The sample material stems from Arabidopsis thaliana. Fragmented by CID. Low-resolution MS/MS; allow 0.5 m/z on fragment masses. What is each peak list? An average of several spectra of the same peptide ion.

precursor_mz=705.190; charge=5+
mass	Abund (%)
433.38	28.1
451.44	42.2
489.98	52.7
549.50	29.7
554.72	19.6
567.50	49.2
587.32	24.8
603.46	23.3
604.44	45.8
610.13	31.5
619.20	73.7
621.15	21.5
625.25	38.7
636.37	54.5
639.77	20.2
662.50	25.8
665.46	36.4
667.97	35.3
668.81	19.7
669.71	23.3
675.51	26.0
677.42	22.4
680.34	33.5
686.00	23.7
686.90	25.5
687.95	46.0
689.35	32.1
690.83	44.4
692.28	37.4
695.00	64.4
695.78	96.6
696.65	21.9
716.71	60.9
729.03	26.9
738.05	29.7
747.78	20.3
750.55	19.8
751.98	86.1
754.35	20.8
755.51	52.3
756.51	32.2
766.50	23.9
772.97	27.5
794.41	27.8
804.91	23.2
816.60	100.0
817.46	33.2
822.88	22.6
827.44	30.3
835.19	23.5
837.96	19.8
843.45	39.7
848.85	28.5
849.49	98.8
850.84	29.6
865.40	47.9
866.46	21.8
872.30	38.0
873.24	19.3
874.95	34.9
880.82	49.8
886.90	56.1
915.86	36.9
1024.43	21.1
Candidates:
1. (+304.21)-FEQGVIGTPQLTDSIEIPESVEVLGQK(+304.21) [good]
Formula: C143[13C]14H257N37[15N]2O51; Matched intensity: 10%; Source protein: Probable plastid-lipid-associated protein 1, chloroplastic (PAP1, O81439); Residues: 217-243; Taxon: Arabidopsis thaliana; Order not fixed by the main ion series: F1-G4, I6-L11, T12-L24, G25-Q26
Peak assignments:
451.44 y1
636.37 y3
1024.43 y16++
766.50 b4
865.40 b5
433.38 y1-H2O or b5++
866.46 b5 13C